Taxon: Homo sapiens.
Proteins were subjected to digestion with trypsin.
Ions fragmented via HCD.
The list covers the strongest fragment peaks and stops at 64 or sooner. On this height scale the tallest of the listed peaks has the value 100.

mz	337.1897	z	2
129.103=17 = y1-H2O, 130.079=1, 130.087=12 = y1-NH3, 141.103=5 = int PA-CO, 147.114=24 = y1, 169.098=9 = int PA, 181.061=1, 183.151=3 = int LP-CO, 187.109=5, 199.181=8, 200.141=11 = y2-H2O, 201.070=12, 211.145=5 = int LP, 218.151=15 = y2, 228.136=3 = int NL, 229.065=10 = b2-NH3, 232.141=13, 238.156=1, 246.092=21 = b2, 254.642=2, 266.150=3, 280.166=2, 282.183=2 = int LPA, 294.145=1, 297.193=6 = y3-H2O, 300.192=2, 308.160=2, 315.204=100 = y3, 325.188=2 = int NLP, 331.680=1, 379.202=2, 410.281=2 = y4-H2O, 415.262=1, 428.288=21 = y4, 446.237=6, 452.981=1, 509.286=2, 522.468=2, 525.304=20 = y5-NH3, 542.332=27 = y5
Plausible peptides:
#1 MNLPAK (very high)
Formula: C29H52N8O8S | Backbone bonds with an ion: 5 of 5 | Order taken from the database: none